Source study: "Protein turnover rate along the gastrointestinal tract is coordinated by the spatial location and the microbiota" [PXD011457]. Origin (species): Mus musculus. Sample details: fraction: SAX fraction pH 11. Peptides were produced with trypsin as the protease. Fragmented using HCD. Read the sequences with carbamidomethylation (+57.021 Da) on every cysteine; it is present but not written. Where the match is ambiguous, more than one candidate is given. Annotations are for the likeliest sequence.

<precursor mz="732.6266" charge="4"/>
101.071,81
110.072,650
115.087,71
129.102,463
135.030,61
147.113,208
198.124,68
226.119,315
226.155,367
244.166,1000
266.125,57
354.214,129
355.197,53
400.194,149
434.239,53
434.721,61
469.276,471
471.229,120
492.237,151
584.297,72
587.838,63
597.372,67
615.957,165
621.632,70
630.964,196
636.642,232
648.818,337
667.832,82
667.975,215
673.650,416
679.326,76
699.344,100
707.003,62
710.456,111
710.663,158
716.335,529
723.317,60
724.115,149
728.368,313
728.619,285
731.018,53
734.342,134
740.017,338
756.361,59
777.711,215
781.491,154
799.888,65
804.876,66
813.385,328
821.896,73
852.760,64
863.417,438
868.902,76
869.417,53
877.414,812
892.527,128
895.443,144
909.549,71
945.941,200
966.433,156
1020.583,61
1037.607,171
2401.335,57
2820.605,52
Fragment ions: {"y(1) +K": 147.113, "y(2) +P": 244.166, "y(4) +PQ": 469.276, "y(5) +K": 597.372, "y(6) +L": 710.456, "y(7) +A": 781.491, "y(8) +Q": 909.549, "y(9) +Q": 1037.607, "y(10)^2+ +H": 587.838, "b(3) +RNE": 400.194, "b(4) +A": 471.229, "b(8)^2+": 434.721, "b(9)^2+ +D": 492.237, "b(11)^2+ +LA": 584.297, "b(12)^2+ +E": 648.818, "b(13)^2+ +T": 699.344, "b(14)^2+ +N": 756.361, "b(15)^2+ +N": 813.385, "b(16)^2+ +Q": 877.414, "b(17)^2+ +H": 945.941, "b(17)^3+": 630.964, "b(18)^3+ +Q": 673.650, "b(19)^3+ +Q": 716.335, "b(20)^3+ +A": 740.017, "b(21)^3+ +L": 777.711, "b(23)^3+ +KP": 852.760, "b(24)^3+ +Q": 895.443, "y(1)-18": 129.102, "y(2)-18": 226.155, "y(3)-18": 354.214, "y(3)-17": 355.197, "y(8)-17": 892.527, "y(9)-17": 1020.583, "b(9)-17": 966.433, "b(15)-17^2+": 804.876, "b(16)-17^2+": 868.902, "parent-17^4+": 728.368, "int. PQ-28": 198.124, "int. PQ": 226.119, "int. QH": 266.125, "Imm-Q": 101.071, "Imm-H": 110.072, "parent-17^4+ isotope": 728.619}
What it could be:
1. RNEAPGSRDLAETNNQHQQALKPQPK - high, 99%
Formula: C121H199N43O42
Intensity explained: 81%
Cleavages seen: 19 of 25
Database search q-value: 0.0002
Taxon: Mus musculus